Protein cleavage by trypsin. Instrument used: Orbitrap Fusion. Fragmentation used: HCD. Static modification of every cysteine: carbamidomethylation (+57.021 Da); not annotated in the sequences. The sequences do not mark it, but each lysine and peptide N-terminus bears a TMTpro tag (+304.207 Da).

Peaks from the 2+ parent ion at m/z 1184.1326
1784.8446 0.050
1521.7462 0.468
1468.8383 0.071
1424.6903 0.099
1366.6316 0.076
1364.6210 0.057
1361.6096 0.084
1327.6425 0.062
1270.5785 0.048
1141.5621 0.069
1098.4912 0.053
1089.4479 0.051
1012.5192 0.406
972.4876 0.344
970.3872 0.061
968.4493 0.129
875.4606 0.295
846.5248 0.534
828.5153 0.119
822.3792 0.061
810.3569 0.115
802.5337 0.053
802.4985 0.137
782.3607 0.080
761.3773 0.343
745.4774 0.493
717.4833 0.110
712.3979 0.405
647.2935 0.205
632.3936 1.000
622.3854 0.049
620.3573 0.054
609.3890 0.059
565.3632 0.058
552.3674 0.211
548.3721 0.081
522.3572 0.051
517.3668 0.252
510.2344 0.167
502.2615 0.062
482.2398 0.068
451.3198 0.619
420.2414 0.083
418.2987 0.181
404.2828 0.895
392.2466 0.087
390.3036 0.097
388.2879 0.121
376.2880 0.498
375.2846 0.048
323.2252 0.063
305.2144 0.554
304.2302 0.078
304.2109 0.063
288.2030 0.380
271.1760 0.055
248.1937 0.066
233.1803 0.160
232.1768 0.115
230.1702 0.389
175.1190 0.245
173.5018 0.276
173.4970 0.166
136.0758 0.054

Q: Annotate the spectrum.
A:
* 451.3198 = y1 +K
* 552.3674 = y2 +T
* 712.3979 = y3 +C
* 875.4606 = y4 +Y
* 1012.5192 = y5 +H
* 1141.5621 = y6 +E
* 1327.6425 = y7 +W
* 1424.6903 = y8 +P
* 1521.7462 = y9 +P
* 761.3773 = y9^2+
* 404.2828 = b1 +V
* 517.3668 = b2 +I
* 632.3936 = b3 +D
* 745.4774 = b4 +L
* 846.5248 = b5 +T
* 828.5153 = b5-18
* 376.2880 = a1
* 717.4833 = a4
* 482.2398 = TPPW internal
* 510.2344 = PPWE internal
* 647.2935 = PPWEH internal
* 810.3569 = PPWEHY internal
* 136.0758 = Imm-Y
* 305.2144 = tag ion

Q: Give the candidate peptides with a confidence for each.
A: {"VIDLTPPWEHYCTK": "almost certain, 99%"}

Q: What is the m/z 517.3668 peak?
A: The identity of the m/z 517.3668 peak is b2: the first 2 residues (VI), charge 1+.